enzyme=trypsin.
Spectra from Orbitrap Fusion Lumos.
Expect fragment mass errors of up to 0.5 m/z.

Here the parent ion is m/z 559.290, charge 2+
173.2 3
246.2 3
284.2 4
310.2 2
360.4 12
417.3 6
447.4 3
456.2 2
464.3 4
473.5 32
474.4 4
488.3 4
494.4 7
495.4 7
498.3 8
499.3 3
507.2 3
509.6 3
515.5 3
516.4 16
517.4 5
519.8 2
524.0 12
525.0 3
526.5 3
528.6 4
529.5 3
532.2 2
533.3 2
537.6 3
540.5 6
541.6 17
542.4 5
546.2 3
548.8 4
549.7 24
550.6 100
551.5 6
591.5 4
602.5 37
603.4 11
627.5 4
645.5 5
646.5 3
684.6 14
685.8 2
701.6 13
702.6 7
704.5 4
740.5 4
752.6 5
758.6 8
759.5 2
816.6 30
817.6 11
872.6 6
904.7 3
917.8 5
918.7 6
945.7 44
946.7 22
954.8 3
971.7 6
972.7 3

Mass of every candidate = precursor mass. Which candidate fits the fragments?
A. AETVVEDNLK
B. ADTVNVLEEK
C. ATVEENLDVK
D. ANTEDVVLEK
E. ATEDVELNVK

ATEDVELNVK, candidate E. Per candidate, the matched b and y ions number 4 for A, 2 for B, 8 for C, 4 for D and 15 for E.

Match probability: 99%
Peak annotations: 360.4 y3 | 602.5 y5 | 701.6 y6 | 816.6 y7 | 945.7 y8 | 524.0 y9(2+) | 417.3 b4 | 516.4 b5 | 645.5 b6 | 758.6 b7 | 872.6 b8 | 971.7 b9 | 684.6 y6-NH3 | 284.2 b3-H2O | 498.3 b5-H2O | 627.5 b6-H2O | 740.5 b7-H2O | 473.5 y4 or y8(2+) | 550.6 parent-H2O(2+) | 499.3 b5-H2O 13C | 517.4 b5 13C | 603.4 y5 13C | 646.5 b6 13C | 685.8 y6-NH3 13C | 702.6 y6 13C | 759.5 b7 13C | 817.6 y7 13C | 946.7 y8 13C | 972.7 b9 13C